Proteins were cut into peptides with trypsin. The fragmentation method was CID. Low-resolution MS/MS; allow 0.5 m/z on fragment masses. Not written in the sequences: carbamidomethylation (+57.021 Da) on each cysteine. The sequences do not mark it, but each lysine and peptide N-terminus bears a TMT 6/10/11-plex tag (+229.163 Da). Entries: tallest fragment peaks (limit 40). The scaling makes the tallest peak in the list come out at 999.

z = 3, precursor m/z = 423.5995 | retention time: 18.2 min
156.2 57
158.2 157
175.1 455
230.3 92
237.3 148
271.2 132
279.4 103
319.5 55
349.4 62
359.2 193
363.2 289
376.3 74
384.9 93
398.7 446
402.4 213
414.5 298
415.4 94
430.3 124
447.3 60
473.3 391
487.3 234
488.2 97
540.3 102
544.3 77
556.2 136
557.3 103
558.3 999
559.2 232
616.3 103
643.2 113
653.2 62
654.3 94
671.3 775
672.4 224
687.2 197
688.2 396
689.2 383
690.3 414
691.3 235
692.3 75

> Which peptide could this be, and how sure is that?
1) RGNPAAPK (0.98)

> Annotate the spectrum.
mz,ion
237.3,y2++
279.4,b3++
359.2,y1-NH3+
363.2,b5++
376.3,y1+
398.7,b6++
447.3,b7++
473.3,y2+
540.3,b3-NH3+
544.3,y3+
654.3,b4+